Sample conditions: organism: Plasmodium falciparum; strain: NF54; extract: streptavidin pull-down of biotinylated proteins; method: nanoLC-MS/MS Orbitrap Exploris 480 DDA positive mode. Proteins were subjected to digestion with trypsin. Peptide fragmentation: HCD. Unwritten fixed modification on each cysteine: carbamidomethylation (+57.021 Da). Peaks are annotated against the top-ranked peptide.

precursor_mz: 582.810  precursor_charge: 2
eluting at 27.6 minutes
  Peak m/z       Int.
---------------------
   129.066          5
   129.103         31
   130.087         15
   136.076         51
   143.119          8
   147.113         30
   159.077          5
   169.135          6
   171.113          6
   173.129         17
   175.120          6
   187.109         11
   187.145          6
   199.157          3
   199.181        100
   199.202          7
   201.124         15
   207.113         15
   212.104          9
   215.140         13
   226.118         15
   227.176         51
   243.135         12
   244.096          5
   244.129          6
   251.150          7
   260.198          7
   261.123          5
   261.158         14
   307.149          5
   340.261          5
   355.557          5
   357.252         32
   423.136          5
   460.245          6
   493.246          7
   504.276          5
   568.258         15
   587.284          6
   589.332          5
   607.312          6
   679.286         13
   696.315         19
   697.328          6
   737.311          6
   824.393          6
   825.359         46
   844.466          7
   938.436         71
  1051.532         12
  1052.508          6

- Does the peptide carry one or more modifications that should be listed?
  Modifications to report: none.

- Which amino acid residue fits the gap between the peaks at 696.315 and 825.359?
  It works out to 129.044, which fits glutamate (E) (residue mass 129.043).

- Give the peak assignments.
  199.181,a2+
938.436,y7+
227.176,b2+
825.359,y6+
129.103,y1-H2O+
147.113,y1+
696.315,y5+
130.087,y1-NH3+
568.258,y4+
261.158,y2+
215.140,int IE-CO
679.286,y5-NH3+
243.135,int IE
1051.532,y8+
244.129,y2-NH3+
340.261,b3+

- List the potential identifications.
  - LLIEQCFNK (confident, 99%)

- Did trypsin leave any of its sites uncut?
  No.

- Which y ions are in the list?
  y1, y2, y4, y5, y6, y7 and y8.

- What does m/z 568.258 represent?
  Identity of m/z 568.258: y4+ - the last 4 residues (CFNK), charge 1+.

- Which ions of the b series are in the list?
  b2 and b3.